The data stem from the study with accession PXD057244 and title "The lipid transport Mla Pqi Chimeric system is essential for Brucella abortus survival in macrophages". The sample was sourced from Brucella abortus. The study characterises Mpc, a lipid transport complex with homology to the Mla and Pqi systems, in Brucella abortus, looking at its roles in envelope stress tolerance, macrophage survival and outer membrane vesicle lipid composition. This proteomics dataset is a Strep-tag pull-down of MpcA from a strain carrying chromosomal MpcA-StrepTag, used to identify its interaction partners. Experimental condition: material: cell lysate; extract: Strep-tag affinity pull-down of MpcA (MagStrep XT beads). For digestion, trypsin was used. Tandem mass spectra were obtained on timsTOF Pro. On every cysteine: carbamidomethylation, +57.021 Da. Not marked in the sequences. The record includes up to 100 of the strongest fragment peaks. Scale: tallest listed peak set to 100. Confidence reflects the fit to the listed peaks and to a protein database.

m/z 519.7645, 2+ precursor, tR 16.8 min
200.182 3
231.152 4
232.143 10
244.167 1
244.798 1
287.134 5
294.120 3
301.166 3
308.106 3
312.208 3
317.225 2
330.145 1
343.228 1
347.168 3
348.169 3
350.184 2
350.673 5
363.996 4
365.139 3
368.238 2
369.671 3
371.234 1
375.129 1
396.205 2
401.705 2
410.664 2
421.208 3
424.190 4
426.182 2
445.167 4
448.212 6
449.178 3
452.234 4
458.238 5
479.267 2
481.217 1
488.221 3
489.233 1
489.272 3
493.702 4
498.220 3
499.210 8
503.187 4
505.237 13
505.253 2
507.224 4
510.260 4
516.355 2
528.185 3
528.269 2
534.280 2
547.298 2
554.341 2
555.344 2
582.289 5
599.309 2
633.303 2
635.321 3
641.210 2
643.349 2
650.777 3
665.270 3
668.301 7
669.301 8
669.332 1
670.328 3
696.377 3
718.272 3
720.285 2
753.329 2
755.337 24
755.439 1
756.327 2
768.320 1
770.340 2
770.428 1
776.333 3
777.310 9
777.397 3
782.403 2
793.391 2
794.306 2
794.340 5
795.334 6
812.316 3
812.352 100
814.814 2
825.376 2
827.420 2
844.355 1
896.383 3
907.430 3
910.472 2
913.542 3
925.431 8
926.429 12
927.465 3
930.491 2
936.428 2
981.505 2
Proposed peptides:
* IIGSYGTN[Deamidated]GR, 98%
PTMs: deamidation on N8
Calculated mass: 1037.5142 Da
Cleavages seen: 8 of 9
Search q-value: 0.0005
Observed mass: 1037.514 Da
Annotated peaks: 232.14 y2, 347.17 y3, 448.21 y4, 505.24 y5, 668.30 y6, 755.34 y7, 812.35 y8, 925.43 y9, 371.23 b4, 330.15 y3-NH3, 794.34 y8-H2O, 795.33 y8-NH3, 907.43 y9-H2O, 421.21 internal IGSY